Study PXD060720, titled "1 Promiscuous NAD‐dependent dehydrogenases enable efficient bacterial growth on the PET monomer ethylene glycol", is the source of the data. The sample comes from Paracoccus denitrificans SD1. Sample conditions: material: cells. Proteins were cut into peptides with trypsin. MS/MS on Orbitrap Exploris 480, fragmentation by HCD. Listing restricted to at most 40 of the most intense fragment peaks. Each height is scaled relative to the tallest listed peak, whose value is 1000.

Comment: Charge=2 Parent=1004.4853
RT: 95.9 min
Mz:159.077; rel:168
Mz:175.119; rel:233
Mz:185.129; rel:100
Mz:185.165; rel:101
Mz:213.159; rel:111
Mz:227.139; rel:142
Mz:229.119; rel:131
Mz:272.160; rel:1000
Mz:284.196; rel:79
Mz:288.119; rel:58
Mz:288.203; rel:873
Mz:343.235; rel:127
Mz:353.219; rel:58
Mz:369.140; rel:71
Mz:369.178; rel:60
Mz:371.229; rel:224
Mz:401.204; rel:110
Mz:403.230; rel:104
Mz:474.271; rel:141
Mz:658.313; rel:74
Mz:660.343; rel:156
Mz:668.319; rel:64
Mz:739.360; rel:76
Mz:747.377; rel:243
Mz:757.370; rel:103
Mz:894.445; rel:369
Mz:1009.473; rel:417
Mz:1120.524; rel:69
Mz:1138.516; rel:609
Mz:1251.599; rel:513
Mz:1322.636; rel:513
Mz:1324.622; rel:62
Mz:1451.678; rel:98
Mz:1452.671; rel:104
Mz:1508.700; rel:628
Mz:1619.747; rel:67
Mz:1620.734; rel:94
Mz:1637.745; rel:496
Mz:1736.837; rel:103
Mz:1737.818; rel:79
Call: SALVEGEALEDFSWADIR - 99%
Monoisotopic mass: 2006.9585 Da
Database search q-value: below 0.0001
Organism: Paracoccus denitrificans
Order taken from the database: S1-A2
Ion assignments:
b2 159.077
y1 175.119
int(AL) 185.129
int(LV-CO) 185.165
int(LV) 213.159
int(VE) 229.119
b3 272.160
int(ALV) 284.196
y2 288.203
a4 343.235
b4-H2O 353.219
b4 371.229
y3 403.230
y4 474.271
y5 660.343
b7-H2O 668.319
b8-H2O 739.360
y6 747.377
b8 757.370
y7 894.445
y8 1009.473
y9 1138.516
y10 1251.599
y11 1322.636
y12 1451.678
y12 iso1 1452.671
y13 1508.700
y14 1637.745